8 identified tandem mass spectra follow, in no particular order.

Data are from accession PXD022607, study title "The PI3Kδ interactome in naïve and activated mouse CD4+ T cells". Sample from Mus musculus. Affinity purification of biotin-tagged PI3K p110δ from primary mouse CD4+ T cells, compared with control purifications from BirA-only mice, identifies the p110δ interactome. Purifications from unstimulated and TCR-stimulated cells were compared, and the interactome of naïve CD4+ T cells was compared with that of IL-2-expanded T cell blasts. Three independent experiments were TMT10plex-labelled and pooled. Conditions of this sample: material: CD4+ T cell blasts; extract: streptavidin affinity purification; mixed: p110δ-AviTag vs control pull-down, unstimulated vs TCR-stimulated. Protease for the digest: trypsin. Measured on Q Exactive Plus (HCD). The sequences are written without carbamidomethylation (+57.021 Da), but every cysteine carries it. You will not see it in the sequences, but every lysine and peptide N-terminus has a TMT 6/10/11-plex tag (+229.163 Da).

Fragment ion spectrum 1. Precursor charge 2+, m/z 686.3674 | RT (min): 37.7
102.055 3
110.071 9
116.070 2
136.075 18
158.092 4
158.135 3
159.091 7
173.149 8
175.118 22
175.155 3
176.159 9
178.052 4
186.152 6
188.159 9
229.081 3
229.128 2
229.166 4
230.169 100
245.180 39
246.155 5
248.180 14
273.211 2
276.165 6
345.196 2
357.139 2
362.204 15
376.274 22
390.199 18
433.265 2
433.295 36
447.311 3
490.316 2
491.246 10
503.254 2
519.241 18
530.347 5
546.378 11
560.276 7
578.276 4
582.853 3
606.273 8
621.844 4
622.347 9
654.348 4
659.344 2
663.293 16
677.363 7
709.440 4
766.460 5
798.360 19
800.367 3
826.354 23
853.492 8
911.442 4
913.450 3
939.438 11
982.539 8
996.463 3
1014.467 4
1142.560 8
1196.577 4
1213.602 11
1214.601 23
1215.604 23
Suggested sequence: CESGYIGK (99%)
Protein match: Integrin beta-2 (Itgb2, P11835); Location: 473-480; Measured neutral mass: 1370.720 Da
Ions assigned:
102.055 3 imm E
110.071 9 ?
116.070 2 ?
136.075 18 imm Y
158.092 4 ?
158.135 3 ?
159.091 7 ?
173.149 8 ?
175.118 22 ?
175.155 3 ?
176.159 9 ?
178.052 4 ?
186.152 6 ?
188.159 9 ?
229.081 3 ?
229.128 2 ?
229.166 4 ?
230.169 100 tag ion
245.180 39 ?
246.155 5 ?
248.180 14 ?
273.211 2 ?
276.165 6 ?
345.196 2 ?
357.139 2 ?
362.204 15 a1
376.274 22 y1
390.199 18 b1
433.265 2 ?
433.295 36 y2
447.311 3 ?
490.316 2 ?
491.246 10 a2
503.254 2 ?
519.241 18 b2
530.347 5 ?
546.378 11 y3
560.276 7 ?
578.276 4 a3
582.853 3 ?
606.273 8 b3
621.844 4 ?
622.347 9 ?
654.348 4 ?
659.344 2 ?
663.293 16 b4
677.363 7 precursor-H2O++
709.440 4 y4
766.460 5 y5
798.360 19 a5
800.367 3 ?
826.354 23 b5
853.492 8 y6
911.442 4 a6
913.450 3 ?
939.438 11 b6
982.539 8 y7
996.463 3 b7
1014.467 4 ?
1142.560 8 ?
1196.577 4 ?
1213.602 11 ?
1214.601 23 ?
1215.604 23 ?

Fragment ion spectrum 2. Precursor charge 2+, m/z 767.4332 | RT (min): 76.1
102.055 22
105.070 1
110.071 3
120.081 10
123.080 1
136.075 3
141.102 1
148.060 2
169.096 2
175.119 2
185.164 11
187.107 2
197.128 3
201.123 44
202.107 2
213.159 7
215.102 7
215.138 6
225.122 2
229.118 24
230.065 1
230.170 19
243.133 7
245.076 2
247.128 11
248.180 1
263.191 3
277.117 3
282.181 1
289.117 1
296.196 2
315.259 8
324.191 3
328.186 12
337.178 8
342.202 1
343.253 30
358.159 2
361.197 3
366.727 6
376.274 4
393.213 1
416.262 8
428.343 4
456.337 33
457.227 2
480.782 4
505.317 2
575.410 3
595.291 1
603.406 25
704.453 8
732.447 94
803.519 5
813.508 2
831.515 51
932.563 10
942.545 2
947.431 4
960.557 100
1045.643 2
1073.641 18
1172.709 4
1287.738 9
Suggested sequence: LIFEVELVDID (99%)
Protein match: Peptidyl-prolyl cis-trans isomerase FKBP3 (Fkbp3, Q62446); Location: 214-224; Measured neutral mass: 1532.852 Da
Ions assigned:
102.055 22 imm E
105.070 1 ?
110.071 3 ?
120.081 10 imm F
123.080 1 ?
136.075 3 ?
141.102 1 ?
148.060 2 ?
169.096 2 ?
175.119 2 ?
185.164 11 internal-LV-CO
187.107 2 internal-VD-CO
197.128 3 ?
201.123 44 ?
202.107 2 ?
213.159 7 internal-LV
215.102 7 internal-VD
215.138 6 internal-EL-CO
225.122 2 internal-EL-H2O
229.118 24 y2-H2O
230.065 1 ?
230.170 19 tag ion
243.133 7 internal-EL
245.076 2 ?
247.128 11 y2
248.180 1 ?
263.191 3 ?
277.117 3 internal-FE
282.181 1 ?
289.117 1 ?
296.196 2 ?
315.259 8 a1
324.191 3 internal-VEL-H2O
328.186 12 internal-LVD
337.178 8 ?
342.202 1 internal-VEL
343.253 30 b1
358.159 2 internal-EVE
361.197 3 ?
366.727 6 ?
376.274 4 ?
393.213 1 ?
416.262 8 ?
428.343 4 a2
456.337 33 b2
457.227 2 internal-ELVD
480.782 4 ?
505.317 2 ?
575.410 3 a3
595.291 1 ?
603.406 25 b3
704.453 8 a4
732.447 94 b4
803.519 5 a5
813.508 2 b5-H2O
831.515 51 b5
932.563 10 a6
942.545 2 b6-H2O
947.431 4 ?
960.557 100 b6
1045.643 2 a7
1073.641 18 b7
1172.709 4 b8
1287.738 9 b9

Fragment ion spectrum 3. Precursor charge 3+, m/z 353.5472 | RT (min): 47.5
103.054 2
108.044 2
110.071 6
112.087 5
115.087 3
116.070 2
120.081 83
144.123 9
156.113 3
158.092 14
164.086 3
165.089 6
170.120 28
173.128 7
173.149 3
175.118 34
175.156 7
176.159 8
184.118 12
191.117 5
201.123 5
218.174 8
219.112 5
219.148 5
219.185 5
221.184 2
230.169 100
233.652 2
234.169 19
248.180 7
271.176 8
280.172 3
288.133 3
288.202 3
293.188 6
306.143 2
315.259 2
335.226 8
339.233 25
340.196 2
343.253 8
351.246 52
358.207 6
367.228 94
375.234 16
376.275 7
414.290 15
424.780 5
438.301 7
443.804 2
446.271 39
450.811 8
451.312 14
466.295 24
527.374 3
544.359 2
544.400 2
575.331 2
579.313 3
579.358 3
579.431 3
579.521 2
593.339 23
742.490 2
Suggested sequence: HVFASLR (99%)
Measured neutral mass: 1057.620 Da
Ions assigned:
103.054 2 ?
108.044 2 ?
110.071 6 imm H
112.087 5 imm R-NH3
115.087 3 ?
116.070 2 ?
120.081 83 imm F
144.123 9 ?
156.113 3 ?
158.092 14 y1-NH3
164.086 3 ?
165.089 6 ?
170.120 28 ?
173.128 7 internal-SL-CO
173.149 3 ?
175.118 34 y1
175.156 7 ?
176.159 8 ?
184.118 12 b1++
191.117 5 internal-FA-CO
201.123 5 internal-SL
218.174 8 ?
219.112 5 internal-FA
219.148 5 ?
219.185 5 ?
221.184 2 ?
230.169 100 tag ion
233.652 2 b2++
234.169 19 ?
248.180 7 ?
271.176 8 y2-NH3
280.172 3 ?
288.133 3 internal-FAS-H2O
288.202 3 y2
293.188 6 ?
306.143 2 internal-FAS
315.259 2 ?
335.226 8 ?
339.233 25 a1
340.196 2 ?
343.253 8 ?
351.246 52 ?
358.207 6 y3-NH3
367.228 94 b1
375.234 16 y3
376.275 7 ?
414.290 15 ?
424.780 5 ?
438.301 7 a2
443.804 2 ?
446.271 39 y4
450.811 8 ?
451.312 14 ?
466.295 24 b2
527.374 3 ?
544.359 2 ?
544.400 2 ?
575.331 2 y5-H2O
579.313 3 ?
579.358 3 ?
579.431 3 ?
579.521 2 ?
593.339 23 y5
742.490 2 ?

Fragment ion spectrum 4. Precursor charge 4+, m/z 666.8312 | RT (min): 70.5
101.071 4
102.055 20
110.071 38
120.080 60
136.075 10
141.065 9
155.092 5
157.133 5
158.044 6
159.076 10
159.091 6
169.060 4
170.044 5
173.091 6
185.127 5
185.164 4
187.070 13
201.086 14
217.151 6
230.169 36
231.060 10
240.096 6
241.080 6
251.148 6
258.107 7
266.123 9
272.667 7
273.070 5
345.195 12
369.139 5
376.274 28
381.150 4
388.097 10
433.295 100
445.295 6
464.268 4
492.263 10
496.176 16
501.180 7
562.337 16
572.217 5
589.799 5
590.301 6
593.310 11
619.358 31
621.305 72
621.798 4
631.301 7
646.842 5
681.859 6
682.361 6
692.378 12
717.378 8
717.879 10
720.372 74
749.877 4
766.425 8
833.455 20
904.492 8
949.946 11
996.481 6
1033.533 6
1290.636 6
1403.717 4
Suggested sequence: DFEVIAEEQIHQDDFGEGK (99%)
Protein match: Elongator complex protein 1 (Elp1, Q7TT37); Location: 139-157; Measured neutral mass: 2663.296 Da
Ions assigned:
101.071 4 imm Q
102.055 20 imm E
110.071 38 imm H
120.080 60 imm F
136.075 10 ?
141.065 9 ?
155.092 5 ?
157.133 5 internal-IA-CO
158.044 6 ?
159.076 10 internal-GE-CO
159.091 6 ?
169.060 4 internal-GE-H2O
170.044 5 ?
173.091 6 internal-AE-CO
185.127 5 internal-IA
185.164 4 ?
187.070 13 internal-GE
201.086 14 internal-AE
217.151 6 y2++
230.169 36 tag ion
231.060 10 internal-DD
240.096 6 internal-EQ-H2O
241.080 6 ?
251.148 6 internal-IH
258.107 7 internal-EQ
266.123 9 internal-HQ
272.667 7 y3-H2O++
273.070 5 ?
345.195 12 b1
369.139 5 ?
376.274 28 y1
381.150 4 internal-HQD
388.097 10 ?
433.295 100 y2
445.295 6 ?
464.268 4 a2
492.263 10 b2
496.176 16 internal-HQDD
501.180 7 ?
562.337 16 y3
572.217 5 ?
589.799 5 ?
590.301 6 ?
593.310 11 a3
619.358 31 y4
621.305 72 b3
621.798 4 ?
631.301 7 y9++
646.842 5 ?
681.859 6 ?
682.361 6 ?
692.378 12 a4
717.378 8 ?
717.879 10 ?
720.372 74 b4
749.877 4 ?
766.425 8 y5
833.455 20 b5
904.492 8 b6
949.946 11 b14++
996.481 6 y7
1033.533 6 b7
1290.636 6 b9
1403.717 4 b10

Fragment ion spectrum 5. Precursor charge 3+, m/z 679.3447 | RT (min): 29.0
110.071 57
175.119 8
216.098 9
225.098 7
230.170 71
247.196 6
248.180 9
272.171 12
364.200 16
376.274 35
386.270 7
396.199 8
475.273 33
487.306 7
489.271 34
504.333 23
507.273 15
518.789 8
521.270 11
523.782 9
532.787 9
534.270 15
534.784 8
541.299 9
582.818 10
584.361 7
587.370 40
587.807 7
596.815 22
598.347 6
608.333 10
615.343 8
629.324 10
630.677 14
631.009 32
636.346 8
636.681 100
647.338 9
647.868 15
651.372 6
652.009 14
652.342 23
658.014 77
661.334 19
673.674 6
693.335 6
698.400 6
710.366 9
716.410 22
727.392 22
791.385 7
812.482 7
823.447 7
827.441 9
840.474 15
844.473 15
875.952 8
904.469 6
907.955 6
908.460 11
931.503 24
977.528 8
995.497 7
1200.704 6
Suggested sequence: RM(ox)EELHSQEM(ox)QK (99%)
Protein match: Splicing factor, proline- and glutamine-rich (Sfpq, Q8VIJ6); Location: 540-551; Measured neutral mass: 2035.012 Da
Ions assigned:
110.071 57 imm H
175.119 8 ?
216.098 9 ?
225.098 7 ?
230.170 71 tag ion
247.196 6 ?
248.180 9 ?
272.171 12 ?
364.200 16 ?
376.274 35 y1
386.270 7 b1
396.199 8 b4++
475.273 33 ?
487.306 7 y2-NH3
489.271 34 ?
504.333 23 y2
507.273 15 ?
518.789 8 ?
521.270 11 b6++
523.782 9 ?
532.787 9 ?
534.270 15 ?
534.784 8 ?
541.299 9 ?
582.818 10 ?
584.361 7 ?
587.370 40 y3-CH4SO
587.807 7 ?
596.815 22 ?
598.347 6 b3-CH4SO
608.333 10 ?
615.343 8 ?
629.324 10 ?
630.677 14 ?
631.009 32 ?
636.346 8 ?
636.681 100 ?
647.338 9 ?
647.868 15 ?
651.372 6 y3
652.009 14 ?
652.342 23 ?
658.014 77 precursor-CH4SO+++
661.334 19 ?
673.674 6 precursor-NH3+++
693.335 6 b9++
698.400 6 ?
710.366 9 ?
716.410 22 y4-CH4SO
727.392 22 b4-CH4SO
791.385 7 b4
812.482 7 ?
823.447 7 ?
827.441 9 ?
840.474 15 b5-CH4SO
844.473 15 y5-CH4SO
875.952 8 ?
904.469 6 b5
907.955 6 ?
908.460 11 y5
931.503 24 y6-CH4SO
977.528 8 b6-CH4SO
995.497 7 y6
1200.704 6 ?

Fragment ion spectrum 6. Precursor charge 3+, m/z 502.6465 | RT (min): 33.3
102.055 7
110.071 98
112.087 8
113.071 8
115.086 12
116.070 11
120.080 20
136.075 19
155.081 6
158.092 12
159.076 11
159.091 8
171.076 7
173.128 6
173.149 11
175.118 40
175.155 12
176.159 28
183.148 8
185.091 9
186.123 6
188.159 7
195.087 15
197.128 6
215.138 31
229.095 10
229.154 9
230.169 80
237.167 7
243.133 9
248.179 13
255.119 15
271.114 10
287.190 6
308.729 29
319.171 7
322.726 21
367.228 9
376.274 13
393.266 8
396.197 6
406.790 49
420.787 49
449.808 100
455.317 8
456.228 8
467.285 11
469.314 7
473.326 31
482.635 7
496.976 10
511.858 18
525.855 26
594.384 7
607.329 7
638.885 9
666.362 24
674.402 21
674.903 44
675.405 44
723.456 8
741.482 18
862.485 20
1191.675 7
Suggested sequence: GKPVPIHGSR (99%)
Protein match: 2',3'-cyclic-nucleotide 3'-phosphodiesterase (Cnp, P16330); Location: 400-409; Measured neutral mass: 1504.918 Da
Ions assigned:
102.055 7 ?
110.071 98 imm H
112.087 8 imm R-NH3
113.071 8 ?
115.086 12 ?
116.070 11 ?
120.080 20 ?
136.075 19 ?
155.081 6 ?
158.092 12 y1-NH3
159.076 11 ?
159.091 8 ?
171.076 7 ?
173.128 6 ?
173.149 11 ?
175.118 40 y1
175.155 12 ?
176.159 28 ?
183.148 8 ?
185.091 9 ?
186.123 6 ?
188.159 7 ?
195.087 15 ?
197.128 6 ?
215.138 31 ?
229.095 10 ?
229.154 9 ?
230.169 80 tag ion
237.167 7 ?
243.133 9 ?
248.179 13 ?
255.119 15 ?
271.114 10 ?
287.190 6 b1
308.729 29 ?
319.171 7 y3
322.726 21 b2++
367.228 9 ?
376.274 13 ?
393.266 8 ?
396.197 6 ?
406.790 49 ?
420.787 49 b4++
449.808 100 ?
455.317 8 ?
456.228 8 y4
467.285 11 ?
469.314 7 b5++
473.326 31 ?
482.635 7 ?
496.976 10 precursor-NH3+++
511.858 18 ?
525.855 26 b6++
594.384 7 b7++
607.329 7 ?
638.885 9 ?
666.362 24 y6
674.402 21 ?
674.903 44 ?
675.405 44 ?
723.456 8 ?
741.482 18 ?
862.485 20 y8
1191.675 7 ?

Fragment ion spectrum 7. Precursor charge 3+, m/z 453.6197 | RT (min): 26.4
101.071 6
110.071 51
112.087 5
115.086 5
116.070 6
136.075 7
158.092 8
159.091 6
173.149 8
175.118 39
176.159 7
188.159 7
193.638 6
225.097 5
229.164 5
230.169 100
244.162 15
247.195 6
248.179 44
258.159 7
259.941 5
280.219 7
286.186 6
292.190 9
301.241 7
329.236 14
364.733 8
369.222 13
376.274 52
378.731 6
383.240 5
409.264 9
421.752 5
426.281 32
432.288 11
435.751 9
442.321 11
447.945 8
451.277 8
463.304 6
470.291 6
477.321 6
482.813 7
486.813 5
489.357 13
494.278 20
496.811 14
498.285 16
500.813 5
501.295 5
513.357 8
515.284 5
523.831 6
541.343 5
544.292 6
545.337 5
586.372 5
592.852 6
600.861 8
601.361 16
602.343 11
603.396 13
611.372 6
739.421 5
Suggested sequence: REIQNLK (95%)
Measured neutral mass: 1357.837 Da
Ions assigned:
101.071 6 imm Q
110.071 51 ?
112.087 5 imm R-NH3
115.086 5 ?
116.070 6 ?
136.075 7 ?
158.092 8 ?
159.091 6 ?
173.149 8 ?
175.118 39 ?
176.159 7 ?
188.159 7 ?
193.638 6 b1++
225.097 5 ?
229.164 5 ?
230.169 100 tag ion
244.162 15 ?
247.195 6 ?
248.179 44 ?
258.159 7 b2++
259.941 5 ?
280.219 7 ?
286.186 6 ?
292.190 9 ?
301.241 7 ?
329.236 14 ?
364.733 8 ?
369.222 13 ?
376.274 52 y1
378.731 6 b4++
383.240 5 ?
409.264 9 ?
421.752 5 ?
426.281 32 ?
432.288 11 ?
435.751 9 b5++
442.321 11 ?
447.945 8 precursor-NH3+++
451.277 8 ?
463.304 6 ?
470.291 6 ?
477.321 6 ?
482.813 7 ?
486.813 5 ?
489.357 13 y2
494.278 20 ?
496.811 14 ?
498.285 16 b2-NH3
500.813 5 ?
501.295 5 ?
513.357 8 ?
515.284 5 ?
523.831 6 ?
541.343 5 ?
544.292 6 ?
545.337 5 ?
586.372 5 y3-NH3
592.852 6 ?
600.861 8 ?
601.361 16 ?
602.343 11 ?
603.396 13 y3
611.372 6 b3-NH3
739.421 5 b4-NH3

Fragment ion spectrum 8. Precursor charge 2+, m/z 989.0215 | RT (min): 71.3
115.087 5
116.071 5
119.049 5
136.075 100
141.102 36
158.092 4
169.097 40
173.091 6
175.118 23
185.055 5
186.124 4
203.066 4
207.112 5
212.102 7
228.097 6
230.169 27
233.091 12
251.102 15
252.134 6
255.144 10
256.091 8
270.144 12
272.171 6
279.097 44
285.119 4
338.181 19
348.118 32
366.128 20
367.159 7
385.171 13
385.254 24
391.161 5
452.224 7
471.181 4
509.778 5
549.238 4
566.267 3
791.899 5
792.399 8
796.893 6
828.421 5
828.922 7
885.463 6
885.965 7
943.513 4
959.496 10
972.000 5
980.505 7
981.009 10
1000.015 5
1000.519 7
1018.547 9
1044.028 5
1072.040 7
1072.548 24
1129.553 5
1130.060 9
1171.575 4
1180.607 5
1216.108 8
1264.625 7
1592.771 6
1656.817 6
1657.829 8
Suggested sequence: QRLEFDISVCDLPR (90%)
Measured neutral mass: 1976.028 Da
Ions assigned:
115.087 5 ?
116.071 5 ?
119.049 5 ?
136.075 100 ?
141.102 36 ?
158.092 4 y1-NH3
169.097 40 ?
173.091 6 ?
175.118 23 y1
185.055 5 ?
186.124 4 ?
203.066 4 ?
207.112 5 ?
212.102 7 ?
228.097 6 ?
230.169 27 tag ion
233.091 12 ?
251.102 15 ?
252.134 6 ?
255.144 10 y2-NH3
256.091 8 ?
270.144 12 ?
272.171 6 y2
279.097 44 ?
285.119 4 ?
338.181 19 ?
348.118 32 ?
366.128 20 ?
367.159 7 ?
385.171 13 ?
385.254 24 y3
391.161 5 ?
452.224 7 ?
471.181 4 ?
509.778 5 ?
549.238 4 ?
566.267 3 ?
791.899 5 ?
792.399 8 ?
796.893 6 b11++
828.421 5 ?
828.922 7 ?
885.463 6 ?
885.965 7 ?
943.513 4 ?
959.496 10 y8
972.000 5 ?
980.505 7 precursor-NH3++
981.009 10 precursor-NH3++ isotope
1000.015 5 ?
1000.519 7 ?
1018.547 9 b6
1044.028 5 ?
1072.040 7 ?
1072.548 24 ?
1129.553 5 ?
1130.060 9 ?
1171.575 4 ?
1180.607 5 ?
1216.108 8 ?
1264.625 7 ?
1592.771 6 ?
1656.817 6 ?
1657.829 8 ?